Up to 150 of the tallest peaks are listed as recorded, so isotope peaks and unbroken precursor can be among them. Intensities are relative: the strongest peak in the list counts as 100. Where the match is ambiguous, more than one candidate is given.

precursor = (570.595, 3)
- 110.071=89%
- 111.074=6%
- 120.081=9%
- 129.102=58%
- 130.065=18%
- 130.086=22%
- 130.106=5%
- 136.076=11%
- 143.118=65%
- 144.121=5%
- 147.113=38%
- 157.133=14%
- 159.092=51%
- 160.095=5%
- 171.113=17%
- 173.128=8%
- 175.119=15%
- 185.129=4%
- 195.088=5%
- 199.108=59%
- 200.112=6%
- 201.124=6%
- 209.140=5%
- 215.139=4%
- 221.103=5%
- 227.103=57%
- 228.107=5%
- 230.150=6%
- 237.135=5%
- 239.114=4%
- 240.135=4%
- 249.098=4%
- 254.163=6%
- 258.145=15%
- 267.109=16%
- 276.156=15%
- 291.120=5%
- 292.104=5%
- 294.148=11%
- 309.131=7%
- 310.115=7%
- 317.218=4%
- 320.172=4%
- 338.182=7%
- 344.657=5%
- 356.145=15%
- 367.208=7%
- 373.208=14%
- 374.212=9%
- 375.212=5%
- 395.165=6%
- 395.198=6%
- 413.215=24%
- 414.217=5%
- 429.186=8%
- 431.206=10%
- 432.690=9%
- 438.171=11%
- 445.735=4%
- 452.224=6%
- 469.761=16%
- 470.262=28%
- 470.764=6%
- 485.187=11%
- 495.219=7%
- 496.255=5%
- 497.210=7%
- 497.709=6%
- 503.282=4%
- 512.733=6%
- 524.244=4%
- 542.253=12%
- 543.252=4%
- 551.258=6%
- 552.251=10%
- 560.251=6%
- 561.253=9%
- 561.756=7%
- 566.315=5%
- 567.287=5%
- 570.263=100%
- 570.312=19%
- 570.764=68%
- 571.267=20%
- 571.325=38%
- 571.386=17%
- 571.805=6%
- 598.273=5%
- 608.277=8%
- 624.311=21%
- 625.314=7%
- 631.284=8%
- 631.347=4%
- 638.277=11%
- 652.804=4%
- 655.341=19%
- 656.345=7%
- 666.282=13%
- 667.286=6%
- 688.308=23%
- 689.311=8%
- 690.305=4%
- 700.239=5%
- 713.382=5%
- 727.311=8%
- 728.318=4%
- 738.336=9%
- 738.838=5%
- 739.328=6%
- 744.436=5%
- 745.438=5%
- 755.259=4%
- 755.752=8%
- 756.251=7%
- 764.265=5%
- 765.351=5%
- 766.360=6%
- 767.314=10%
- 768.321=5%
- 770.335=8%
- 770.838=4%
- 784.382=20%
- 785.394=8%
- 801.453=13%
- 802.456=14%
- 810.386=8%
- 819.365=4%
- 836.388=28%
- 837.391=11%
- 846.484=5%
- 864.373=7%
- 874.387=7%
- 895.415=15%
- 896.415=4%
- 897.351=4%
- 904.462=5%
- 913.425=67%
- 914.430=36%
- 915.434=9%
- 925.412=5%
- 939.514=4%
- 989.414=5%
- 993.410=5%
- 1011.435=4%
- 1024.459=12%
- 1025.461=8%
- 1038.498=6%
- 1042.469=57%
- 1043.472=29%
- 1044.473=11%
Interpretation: AVGNHELDWGAEHM[+15.9949]K, probability 99%
Formula: C73H108N22O24S; Monoisotopic mass: 1708.7628 Da; Matched intensity: 32%; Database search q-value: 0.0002; Specificity: one end was not made by the enzyme
Peak labels: 147.113 y1, 294.148 y2, 431.206 y3, 560.251 y4, 631.284 y5, 688.308 y6, 344.657 y6^2, 874.387 y7, 989.414 y8, 770.335 y13^2, 171.113 b2, 608.277 b6, 836.388 b8, 129.102 y1-H2O, 130.086 y1-NH3, 230.150 y2-CH4SO, 367.208 y3-CH4SO, 496.255 y4-CH4SO, 567.287 y5-CH4SO, 624.311 y6-CH4SO, 810.386 y7-CH4SO, 429.186 y7-NH3^2, 925.412 y8-CH4SO, 1038.498 y9-CH4SO, 738.336 y13-CH4SO^2, 819.365 b8-NH3, 143.118 a2, 309.131 internal GNH, 395.165 internal GAEH, 438.171 internal GNHE, 495.219 internal HELD, 110.071 H immonium, 159.092 W immonium, 111.074 H immonium iso1, 130.106 y1-H2O iso1, 144.121 a2 iso1, 160.095 W immonium iso1, 625.314 y6-CH4SO iso1, 689.311 y6 iso1, 738.838 y13-CH4SO^2 iso1, 770.838 y13^2 iso1, 837.391 b8 iso1

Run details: Peptides were generated by digestion with trypsin. MS/MS on Orbitrap Exploris 480, fragmentation by HCD.